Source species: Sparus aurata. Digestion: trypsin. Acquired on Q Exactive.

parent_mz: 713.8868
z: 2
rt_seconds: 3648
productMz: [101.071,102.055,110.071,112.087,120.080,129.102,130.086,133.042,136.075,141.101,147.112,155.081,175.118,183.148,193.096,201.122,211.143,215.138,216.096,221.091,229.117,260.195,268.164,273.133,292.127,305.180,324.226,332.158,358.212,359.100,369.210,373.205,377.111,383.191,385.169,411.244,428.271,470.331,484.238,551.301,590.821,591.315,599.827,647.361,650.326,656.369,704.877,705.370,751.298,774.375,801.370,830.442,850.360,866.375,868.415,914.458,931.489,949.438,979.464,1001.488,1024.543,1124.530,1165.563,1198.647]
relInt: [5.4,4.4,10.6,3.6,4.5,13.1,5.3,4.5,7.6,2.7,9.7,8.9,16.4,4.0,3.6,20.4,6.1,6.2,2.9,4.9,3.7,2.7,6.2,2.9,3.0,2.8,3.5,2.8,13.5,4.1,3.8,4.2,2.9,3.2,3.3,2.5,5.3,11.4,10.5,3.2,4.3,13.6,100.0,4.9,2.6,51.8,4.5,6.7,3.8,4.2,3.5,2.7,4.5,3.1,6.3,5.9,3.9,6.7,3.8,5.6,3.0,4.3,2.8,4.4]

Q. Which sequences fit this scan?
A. DIPGLTDSTVPRR
Conf.: secure

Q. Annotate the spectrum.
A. y1 175.118, y3 428.271, y6²⁺ 358.212, y7 830.442, y8 931.489, y10²⁺ 551.301, y11 1198.647, y11²⁺ 599.827, y12²⁺ 656.369, b2 229.117, b4 383.191, y3-NH3 411.244, y8-NH3 914.458, y11-H2O²⁺ 590.821, y11-NH3²⁺ 591.315, y12-H2O²⁺ 647.361, a2 201.122, precursor-H2O²⁺ 704.877, precursor-NH3²⁺ 705.370, internal PG 155.081, internal IP-CO 183.148, internal IP 211.143, internal LT 215.138, internal IPG 268.164, internal PGLT 369.210, internal PGLTD 484.238, R-NH3 immonium 112.087